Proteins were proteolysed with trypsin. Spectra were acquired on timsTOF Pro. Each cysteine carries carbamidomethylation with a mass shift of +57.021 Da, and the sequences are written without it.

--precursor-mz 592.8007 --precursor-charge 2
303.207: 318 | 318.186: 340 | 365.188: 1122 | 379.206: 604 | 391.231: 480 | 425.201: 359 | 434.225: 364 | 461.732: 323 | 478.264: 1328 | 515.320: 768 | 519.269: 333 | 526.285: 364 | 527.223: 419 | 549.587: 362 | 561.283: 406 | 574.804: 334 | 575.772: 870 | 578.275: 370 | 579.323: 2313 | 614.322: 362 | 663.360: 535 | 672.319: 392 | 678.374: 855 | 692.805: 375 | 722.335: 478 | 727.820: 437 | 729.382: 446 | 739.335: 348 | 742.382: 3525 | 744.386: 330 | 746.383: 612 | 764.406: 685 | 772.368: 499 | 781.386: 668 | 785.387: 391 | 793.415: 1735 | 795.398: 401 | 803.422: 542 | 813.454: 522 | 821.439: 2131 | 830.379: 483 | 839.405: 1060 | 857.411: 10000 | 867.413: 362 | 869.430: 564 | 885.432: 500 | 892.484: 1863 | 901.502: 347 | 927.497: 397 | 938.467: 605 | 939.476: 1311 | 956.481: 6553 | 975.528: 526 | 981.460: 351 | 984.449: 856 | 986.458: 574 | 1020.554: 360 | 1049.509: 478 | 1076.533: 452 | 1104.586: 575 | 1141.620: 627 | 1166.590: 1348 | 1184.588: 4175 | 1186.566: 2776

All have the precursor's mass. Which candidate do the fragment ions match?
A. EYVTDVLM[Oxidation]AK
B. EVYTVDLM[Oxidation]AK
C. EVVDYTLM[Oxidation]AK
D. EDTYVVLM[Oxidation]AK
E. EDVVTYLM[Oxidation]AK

C, that is, EVVDYTLM[Oxidation]AK.

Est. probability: 99%
Fragment ions: y(7) (857.411) | y(8) (956.481) | precursor (1184.588) | y(6) (742.382) | y(5) (579.323) | y(8)-CH4SO (892.484) | y(7)-CH4SO (793.415) | y(4) (478.264) | y(3) (365.188) | y(7)-H2O (839.405) | y(5)-CH4SO (515.320) | y(8)-H2O (938.467) | b(4)-H2O (425.201) | y(9)-H2O++ (519.269)